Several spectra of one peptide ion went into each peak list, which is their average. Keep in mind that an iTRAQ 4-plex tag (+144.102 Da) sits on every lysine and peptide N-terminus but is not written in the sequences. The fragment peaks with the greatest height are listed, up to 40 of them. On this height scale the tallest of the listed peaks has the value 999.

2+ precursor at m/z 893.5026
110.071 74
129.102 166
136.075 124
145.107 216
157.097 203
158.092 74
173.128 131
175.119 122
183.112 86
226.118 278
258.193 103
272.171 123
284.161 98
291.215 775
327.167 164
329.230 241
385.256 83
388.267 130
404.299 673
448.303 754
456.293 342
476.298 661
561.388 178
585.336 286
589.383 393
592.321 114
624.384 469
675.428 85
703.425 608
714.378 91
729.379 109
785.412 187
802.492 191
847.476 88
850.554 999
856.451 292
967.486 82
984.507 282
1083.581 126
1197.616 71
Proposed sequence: LAFLNVQAAEEALPR [99%]
PTMs: only the fixed ones
Elemental formula: C78[13C]3H132N21[15N]O23
Calculated mass: 1784.9907 Da
Explained intensity: 54%
Bond coverage: 14 of 14
Assigned peaks: {"y1": 175.119, "y2": 272.171, "y3": 385.256, "y4": 456.293, "y5": 585.336, "y6": 714.378, "y7": 785.412, "y8": 856.451, "y9": 984.507, "y10": 1083.581, "y11": 1197.616, "b1": 258.193, "b2": 329.230, "b3": 476.298, "b4": 589.383, "b5": 703.425, "b6": 802.492, "y1-NH3": 158.092, "y9-NH3": 967.486, "a3": 448.303, "a4": 561.388, "a5": 675.428, "whole tag": 145.107}

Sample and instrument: The sample derives from Plasmodium falciparum. Fragment ions were generated by HCD.